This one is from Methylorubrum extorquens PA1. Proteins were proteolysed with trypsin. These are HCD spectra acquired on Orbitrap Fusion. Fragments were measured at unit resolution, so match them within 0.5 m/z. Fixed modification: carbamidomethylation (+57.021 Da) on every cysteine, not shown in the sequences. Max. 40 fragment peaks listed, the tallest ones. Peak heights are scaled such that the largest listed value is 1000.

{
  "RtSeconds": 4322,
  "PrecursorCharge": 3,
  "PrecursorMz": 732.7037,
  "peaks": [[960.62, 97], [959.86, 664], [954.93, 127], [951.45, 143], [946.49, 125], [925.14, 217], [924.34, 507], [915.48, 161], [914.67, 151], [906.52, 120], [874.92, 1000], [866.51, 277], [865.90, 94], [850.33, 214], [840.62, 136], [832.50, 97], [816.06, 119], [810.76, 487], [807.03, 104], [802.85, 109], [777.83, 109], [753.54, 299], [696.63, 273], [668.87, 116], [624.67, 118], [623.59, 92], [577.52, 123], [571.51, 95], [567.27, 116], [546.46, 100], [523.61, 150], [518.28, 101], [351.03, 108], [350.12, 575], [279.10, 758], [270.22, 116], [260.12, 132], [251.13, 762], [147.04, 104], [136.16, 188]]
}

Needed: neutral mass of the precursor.
That works out to 2195.089 Da: (m/z − 1.00728) × 3.

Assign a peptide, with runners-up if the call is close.
DYAVQDLGNGRTEFQIELK, firm

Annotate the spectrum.
147.04 (y1) | 260.12 (y2) | 906.52 (y7) | 696.63 (y12^2) | 810.76 (y14^2) | 874.92 (y15^2) | 924.34 (y16^2) | 279.10 (b2) | 350.12 (b3) | 251.13 (a2) | 959.86 (y17^2 or b17-H2O^2) | 136.16 (immonium Y) | 351.03 (b3 iso1)

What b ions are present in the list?
b2 and b3.

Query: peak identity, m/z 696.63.
Peak at m/z 696.63, assigned y12^2: the last 12 residues (GNGRTEFQIELK), charge 2+.